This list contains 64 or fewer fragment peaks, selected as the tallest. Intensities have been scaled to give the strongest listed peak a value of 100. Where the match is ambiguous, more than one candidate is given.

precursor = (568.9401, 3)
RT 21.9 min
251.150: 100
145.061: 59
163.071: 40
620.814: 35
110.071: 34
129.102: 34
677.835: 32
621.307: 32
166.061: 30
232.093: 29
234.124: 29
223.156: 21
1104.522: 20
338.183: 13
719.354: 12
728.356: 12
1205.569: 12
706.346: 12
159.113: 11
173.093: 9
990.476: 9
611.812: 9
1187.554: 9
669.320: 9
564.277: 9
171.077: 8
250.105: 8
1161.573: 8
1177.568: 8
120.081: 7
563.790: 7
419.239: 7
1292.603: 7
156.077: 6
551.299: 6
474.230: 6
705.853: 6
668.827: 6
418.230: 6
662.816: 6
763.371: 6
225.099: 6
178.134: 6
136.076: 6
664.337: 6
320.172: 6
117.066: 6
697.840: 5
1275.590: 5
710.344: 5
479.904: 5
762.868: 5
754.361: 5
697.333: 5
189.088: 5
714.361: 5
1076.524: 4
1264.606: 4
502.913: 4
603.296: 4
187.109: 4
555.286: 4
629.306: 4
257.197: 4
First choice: LHSVNQRFGSNNTSGS
Match probability: 0.99
Molecular formula: C69H109N25O26; Theoretical neutral mass: 1703.7976 Da; Error: +0.5 ppm; Share of listed intensity explained: 60%; Backbone bonds with an ion: 9 of 15; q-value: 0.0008; Protein's organism: Homo sapiens; Measured neutral mass: 1703.798 Da; Order taken from the database: L1-H2, V4-N5, Q6-R7, F8-S10, G15-S16
Interpreted peaks: Imm-H 110.071, Imm-F 120.081, y2-H2O 145.061, int. SV-CO 159.113, y2 163.071, int. TS-H2O 171.077, int. SV 187.109, int. TS 189.088, a2 223.156, int. HS 225.099, y3-H2O 232.093, y3 250.105, b2 251.150, b3-H2O 320.172, b3 338.183, b7++ 418.230, b4-H2O 419.239, b5 551.299, b10-NH3++ 555.286, b10++ 563.790, b11-H2O++ 611.812, b11++ 620.814, b12-H2O++ 668.827, b12-NH3++ 669.320, b12++ 677.835, b13-H2O++ 719.354, b13++ 728.356, b14-H2O++ 762.868, b14-NH3++ 763.371

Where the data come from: Species listed for the study: Escherichia coli and Homo sapiens. Recorded for this sample: strain: A549; material: cells. Protease digestion: not performed. Instrument = Orbitrap Exploris 480; fragmentation = HCD.